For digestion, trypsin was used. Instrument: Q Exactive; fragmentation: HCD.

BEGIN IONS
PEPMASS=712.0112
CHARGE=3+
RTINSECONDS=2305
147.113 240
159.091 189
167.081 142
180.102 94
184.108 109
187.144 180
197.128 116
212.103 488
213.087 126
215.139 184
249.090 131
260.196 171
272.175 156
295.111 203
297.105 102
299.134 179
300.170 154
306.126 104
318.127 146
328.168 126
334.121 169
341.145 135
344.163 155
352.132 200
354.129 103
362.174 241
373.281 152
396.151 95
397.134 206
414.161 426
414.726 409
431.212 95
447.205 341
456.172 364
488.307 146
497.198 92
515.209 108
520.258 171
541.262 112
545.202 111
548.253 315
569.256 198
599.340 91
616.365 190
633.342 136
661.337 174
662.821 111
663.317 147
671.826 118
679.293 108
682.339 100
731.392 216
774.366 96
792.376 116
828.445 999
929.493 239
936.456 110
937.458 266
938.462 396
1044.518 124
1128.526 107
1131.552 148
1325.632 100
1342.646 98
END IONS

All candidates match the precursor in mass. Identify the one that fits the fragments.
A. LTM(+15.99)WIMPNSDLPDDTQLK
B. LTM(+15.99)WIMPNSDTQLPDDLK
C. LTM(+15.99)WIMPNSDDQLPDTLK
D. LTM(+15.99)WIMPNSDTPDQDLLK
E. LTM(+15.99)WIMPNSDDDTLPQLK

LTM(+15.99)WIMPNSDTPDQDLLK, choice D. Match counts for b and y ions: 12 for A, 14 for B, 12 for C, 19 for D and 12 for E.

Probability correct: 99%
Fragment ions: 147.113: y1, 159.091: Imm-W, 184.108: internal-PN-CO, 187.144: y3 2+, 197.128: b2-H2O, 212.103: internal-PN, 213.087: internal-PD, 215.139: b2, 249.090: internal-TM(+15.99), 260.196: y2, 299.134: internal-PNS, 300.170: y5-NH3 2+, 306.126: internal-M(+15.99)W-CO, 334.121: internal-M(+15.99)W, 341.145: internal-PDQ, 344.163: b3-H2O, 362.174: b3, 373.281: y3, 414.161: internal-PNSD, 414.726: y7 2+, 431.212: internal-WIM, 447.205: internal-M(+15.99)WI, 456.172: internal-PDQD, 488.307: y4, 515.209: internal-PNSDT, 520.258: a4, 548.253: b4, 569.256: internal-PDQDL, 599.340: y5-NH3, 616.365: y5, 633.342: a5, 661.337: b5, 662.821: y12-H2O 2+, 663.317: y12-NH3 2+, 671.826: y12 2+, 682.339: internal-PDQDLL, 731.392: y6, 774.366: b6-H2O, 792.376: b6, 828.445: y7, 929.493: y8, 1044.518: y9, 1131.552: y10, 1342.646: y12